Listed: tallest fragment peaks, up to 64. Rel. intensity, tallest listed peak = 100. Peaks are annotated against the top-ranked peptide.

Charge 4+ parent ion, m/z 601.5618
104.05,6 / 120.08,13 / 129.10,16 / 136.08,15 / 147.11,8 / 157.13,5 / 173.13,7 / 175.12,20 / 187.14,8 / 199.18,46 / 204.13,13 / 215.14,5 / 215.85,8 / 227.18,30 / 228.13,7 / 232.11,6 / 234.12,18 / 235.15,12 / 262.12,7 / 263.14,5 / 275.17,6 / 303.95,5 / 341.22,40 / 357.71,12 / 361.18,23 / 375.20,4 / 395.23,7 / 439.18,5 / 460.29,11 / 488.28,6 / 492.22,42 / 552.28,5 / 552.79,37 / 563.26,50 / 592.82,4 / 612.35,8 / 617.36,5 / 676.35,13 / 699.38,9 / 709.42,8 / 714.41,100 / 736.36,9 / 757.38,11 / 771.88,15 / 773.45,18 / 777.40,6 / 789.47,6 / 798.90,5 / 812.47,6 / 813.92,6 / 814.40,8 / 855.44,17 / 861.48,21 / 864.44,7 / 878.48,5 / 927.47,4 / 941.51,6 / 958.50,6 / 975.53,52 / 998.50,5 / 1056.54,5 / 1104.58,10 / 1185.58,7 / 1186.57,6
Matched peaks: y5 = 563.26, y4 = 492.22, y3 = 361.18, y1 = 175.12, b15-18^2 = 855.44, y6 = 676.35, b13^2 = 757.38, b6 = 699.38, b5 = 612.35, b15^2 = 864.44, b10 = 1185.58, imm. M = 104.05, b7 = 812.47, b8 = 941.51, y7 = 777.40, b14^2 = 813.92, b9 = 1056.54
ID: QRVIDSLEDEKEALTLAMADR (0.99)
PTMs: none | Calculated mass: 2402.2111 Da | Precursor mass error: +2.9 ppm | Intensity explained: 27% | Cleavages seen: 13 of 20 | From protein: Synemin (Synm, Q70IV5) | Position in protein: 270-290 | Taxon: Mus musculus | Precursor neutral mass: 2402.218 Da
Another precursor seems to contribute: LLNFPTIVER (2+, m/z 601.35): b2 = 227.18, b3 = 341.22, b4 = 488.28, y5 = 617.36, y6 = 714.41, y7 = 861.48, y8 = 975.53

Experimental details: Species of origin: Mus musculus. Conditions of this sample: genotype: wild type; health: healthy. The sample was digested using trypsin. How were the spectra acquired? On Q Exactive HF-X, using HCD.